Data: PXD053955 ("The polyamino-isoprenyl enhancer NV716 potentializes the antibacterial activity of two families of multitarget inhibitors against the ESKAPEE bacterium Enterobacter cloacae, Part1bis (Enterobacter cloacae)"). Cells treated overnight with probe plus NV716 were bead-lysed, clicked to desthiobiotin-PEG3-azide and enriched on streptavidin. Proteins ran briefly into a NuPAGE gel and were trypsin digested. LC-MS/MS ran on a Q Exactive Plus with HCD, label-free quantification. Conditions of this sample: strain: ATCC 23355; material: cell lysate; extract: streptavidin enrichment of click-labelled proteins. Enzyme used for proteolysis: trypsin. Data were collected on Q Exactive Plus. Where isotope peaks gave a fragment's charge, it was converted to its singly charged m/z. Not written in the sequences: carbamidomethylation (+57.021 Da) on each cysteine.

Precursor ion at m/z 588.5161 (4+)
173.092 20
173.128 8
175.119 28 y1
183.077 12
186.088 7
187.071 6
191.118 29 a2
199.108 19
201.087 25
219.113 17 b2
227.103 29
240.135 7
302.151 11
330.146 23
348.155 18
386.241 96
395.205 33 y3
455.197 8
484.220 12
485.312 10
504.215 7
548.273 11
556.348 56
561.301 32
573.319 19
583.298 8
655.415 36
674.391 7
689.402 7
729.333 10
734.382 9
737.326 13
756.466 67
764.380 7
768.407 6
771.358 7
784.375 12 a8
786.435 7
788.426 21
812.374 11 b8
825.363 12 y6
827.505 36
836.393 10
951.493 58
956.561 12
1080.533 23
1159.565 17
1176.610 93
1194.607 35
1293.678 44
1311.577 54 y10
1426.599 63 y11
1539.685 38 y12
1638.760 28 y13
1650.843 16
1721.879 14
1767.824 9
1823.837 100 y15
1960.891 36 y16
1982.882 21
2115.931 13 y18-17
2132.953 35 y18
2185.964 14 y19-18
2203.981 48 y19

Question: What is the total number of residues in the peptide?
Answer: 20 residues in total.

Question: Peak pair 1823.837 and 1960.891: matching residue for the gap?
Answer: The observed gap, 137.054, agrees with the residue mass of histidine (H), 137.059.

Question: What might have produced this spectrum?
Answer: FADGHGQVLDTNRDWEDGYR
Posterior probability: 99%

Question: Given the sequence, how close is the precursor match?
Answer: The m/z calculates to 588.5163, so the error is -0.4 ppm.

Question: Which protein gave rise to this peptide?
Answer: nitrate reductase (quinone) (narG, A0A0M7FS74), residues 18 to 37 (not unique: other genes encoding it, 6).

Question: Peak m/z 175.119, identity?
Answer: What appears at m/z 175.119 is y1, namely the last residue (R), charge 1+.